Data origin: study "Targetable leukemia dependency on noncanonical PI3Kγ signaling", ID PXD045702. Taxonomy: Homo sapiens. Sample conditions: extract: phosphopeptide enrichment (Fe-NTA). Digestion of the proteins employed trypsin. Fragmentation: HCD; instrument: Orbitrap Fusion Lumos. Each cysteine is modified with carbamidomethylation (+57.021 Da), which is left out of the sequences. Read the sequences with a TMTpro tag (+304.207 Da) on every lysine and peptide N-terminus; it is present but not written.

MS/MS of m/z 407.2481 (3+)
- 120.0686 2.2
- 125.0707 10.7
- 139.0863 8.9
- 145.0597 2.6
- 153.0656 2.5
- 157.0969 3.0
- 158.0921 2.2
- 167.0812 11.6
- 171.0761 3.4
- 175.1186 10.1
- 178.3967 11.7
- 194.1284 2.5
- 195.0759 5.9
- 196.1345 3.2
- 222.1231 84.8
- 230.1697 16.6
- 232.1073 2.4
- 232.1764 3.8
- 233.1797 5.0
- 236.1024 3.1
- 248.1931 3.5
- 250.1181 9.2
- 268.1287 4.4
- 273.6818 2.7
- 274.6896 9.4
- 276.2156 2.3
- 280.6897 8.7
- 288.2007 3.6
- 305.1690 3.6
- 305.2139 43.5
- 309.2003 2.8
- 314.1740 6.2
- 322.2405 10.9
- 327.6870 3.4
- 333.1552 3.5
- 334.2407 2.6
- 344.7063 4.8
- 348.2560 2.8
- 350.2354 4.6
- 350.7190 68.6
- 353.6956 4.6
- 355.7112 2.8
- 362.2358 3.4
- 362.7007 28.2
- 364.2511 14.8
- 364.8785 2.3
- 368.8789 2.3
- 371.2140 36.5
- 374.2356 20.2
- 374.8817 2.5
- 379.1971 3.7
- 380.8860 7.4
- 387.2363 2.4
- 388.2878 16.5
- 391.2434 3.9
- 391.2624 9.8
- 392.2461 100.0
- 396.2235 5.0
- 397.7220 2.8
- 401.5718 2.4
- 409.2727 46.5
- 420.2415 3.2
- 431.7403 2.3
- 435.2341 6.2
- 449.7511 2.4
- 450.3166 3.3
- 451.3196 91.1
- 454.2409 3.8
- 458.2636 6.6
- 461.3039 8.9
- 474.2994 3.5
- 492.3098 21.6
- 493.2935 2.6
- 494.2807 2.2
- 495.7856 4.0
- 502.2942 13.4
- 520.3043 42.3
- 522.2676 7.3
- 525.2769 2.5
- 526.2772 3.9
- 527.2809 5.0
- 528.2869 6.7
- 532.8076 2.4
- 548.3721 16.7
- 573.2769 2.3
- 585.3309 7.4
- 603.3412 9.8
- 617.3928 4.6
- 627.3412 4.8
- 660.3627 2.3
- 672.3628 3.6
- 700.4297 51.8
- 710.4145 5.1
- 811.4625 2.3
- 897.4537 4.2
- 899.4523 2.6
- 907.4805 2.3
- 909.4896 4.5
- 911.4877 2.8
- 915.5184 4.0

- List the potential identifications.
  SGGPS(-h2o)PK
Estimated confidence: probable
Close rivals: -

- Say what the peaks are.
  y2(2+) (274.6896); cleaved tag (305.2139); y3(2+) (309.2003); a1 (364.2511); b1 (392.2461); parent-NH3(3+) (401.5718); y1 (451.3196); y2 (548.3721); b4-H2O (585.3309); b4 (603.3412); y3 (617.3928); b5 (672.3628); y6-NH3 (811.4625)

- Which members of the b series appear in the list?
  b1, b4 and b5.